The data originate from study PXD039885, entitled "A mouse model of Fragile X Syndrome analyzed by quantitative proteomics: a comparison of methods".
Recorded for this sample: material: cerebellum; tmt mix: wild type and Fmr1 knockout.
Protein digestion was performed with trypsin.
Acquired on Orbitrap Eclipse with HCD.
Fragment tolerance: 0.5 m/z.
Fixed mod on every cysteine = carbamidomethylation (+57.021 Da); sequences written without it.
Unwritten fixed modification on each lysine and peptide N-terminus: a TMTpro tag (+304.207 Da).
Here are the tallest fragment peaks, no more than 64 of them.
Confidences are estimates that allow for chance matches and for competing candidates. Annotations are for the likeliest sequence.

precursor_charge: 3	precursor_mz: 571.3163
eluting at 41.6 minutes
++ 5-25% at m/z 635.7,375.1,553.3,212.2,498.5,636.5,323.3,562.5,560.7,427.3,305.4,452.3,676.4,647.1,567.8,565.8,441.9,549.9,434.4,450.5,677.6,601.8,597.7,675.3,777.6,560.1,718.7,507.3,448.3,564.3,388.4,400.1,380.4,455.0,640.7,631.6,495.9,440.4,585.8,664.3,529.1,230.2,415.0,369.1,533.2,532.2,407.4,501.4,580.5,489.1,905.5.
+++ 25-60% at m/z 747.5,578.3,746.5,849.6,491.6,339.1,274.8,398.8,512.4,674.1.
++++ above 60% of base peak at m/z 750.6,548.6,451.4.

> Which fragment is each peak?
y1+ +K = 451.4; y2+ +P = 548.6; y2++ = 274.8; y3+ +S = 635.7; y4+ +D = 750.6; b2+ +SD = 507.3; b5+ +ENV = 849.6; b9++ = 631.6; y1-NH3+ = 434.4; precursor-H2O+++ = 565.8; y1+ isotope = 452.3

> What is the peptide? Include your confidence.
1) SDENVLDSPK, confident, 99%